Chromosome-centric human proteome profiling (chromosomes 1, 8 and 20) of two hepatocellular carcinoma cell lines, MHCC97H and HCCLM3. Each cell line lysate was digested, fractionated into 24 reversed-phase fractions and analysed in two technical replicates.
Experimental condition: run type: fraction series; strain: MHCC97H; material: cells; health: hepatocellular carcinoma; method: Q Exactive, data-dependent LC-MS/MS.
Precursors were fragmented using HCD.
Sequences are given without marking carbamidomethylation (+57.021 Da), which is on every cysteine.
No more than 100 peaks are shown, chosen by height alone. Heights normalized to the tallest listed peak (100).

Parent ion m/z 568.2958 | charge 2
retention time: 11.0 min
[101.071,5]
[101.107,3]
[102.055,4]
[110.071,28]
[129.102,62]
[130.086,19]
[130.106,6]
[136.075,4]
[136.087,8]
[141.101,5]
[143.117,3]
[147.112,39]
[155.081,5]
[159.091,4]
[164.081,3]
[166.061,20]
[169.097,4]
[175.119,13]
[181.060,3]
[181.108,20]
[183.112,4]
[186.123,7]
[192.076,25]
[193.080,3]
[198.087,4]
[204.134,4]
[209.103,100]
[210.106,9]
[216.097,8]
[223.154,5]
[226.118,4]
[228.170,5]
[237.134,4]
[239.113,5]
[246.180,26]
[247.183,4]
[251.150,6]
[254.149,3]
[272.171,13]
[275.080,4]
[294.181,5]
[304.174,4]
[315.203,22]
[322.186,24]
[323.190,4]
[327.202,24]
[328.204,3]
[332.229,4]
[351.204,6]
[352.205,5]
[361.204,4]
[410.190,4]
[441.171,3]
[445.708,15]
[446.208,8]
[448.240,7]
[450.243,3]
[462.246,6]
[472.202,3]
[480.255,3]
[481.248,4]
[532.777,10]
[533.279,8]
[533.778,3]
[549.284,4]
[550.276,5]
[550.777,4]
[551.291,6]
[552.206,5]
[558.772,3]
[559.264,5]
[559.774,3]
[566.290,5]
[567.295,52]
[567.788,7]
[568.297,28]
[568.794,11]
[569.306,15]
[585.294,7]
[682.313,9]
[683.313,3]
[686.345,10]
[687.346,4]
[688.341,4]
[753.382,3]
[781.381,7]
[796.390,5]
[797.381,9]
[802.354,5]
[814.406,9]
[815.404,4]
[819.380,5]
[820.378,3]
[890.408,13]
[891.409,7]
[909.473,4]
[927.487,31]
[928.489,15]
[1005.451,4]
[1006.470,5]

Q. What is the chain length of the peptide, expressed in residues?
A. 10 residues.

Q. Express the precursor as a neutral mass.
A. Subtract 1.00728 from the m/z and multiply the result by 2: 1134.577 Da.

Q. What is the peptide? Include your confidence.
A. AHLQTHSDVK [almost certain]

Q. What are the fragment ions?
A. 101.071 imm. Q; 101.107 imm. K; 110.071 imm. H; 129.102 y1-H2O; 130.086 y1-NH3; 130.106 y1-H2O iso1; 147.112 y1; 181.108 a2; 209.103 b2; 210.106 b2 iso1; 223.154 internal HL-CO; 228.170 y2-H2O; 239.113 internal TH; 246.180 y2; 247.183 y2 iso1; 251.150 internal HL; 304.174 b3-H2O; 322.186 b3; 323.190 b3 iso1; 361.204 y3; 441.171 internal THSD; 445.708 b8++; 446.208 b8++ iso1; 448.240 y4; 450.243 b4; 480.255 internal HLQT; 532.777 y9++; 533.279 y9++ iso1; 533.778 y9++ iso2; 551.291 b5; 568.297 prec++; 568.794 prec++ iso1; 585.294 y5; 686.345 y6; 687.346 y6 iso1; 796.390 y7-H2O; 797.381 y7-NH3; 814.406 y7; 815.404 y7 iso1; 890.408 b8; 891.409 b8 iso1; 909.473 y8-H2O; 927.487 y8; 928.489 y8 iso1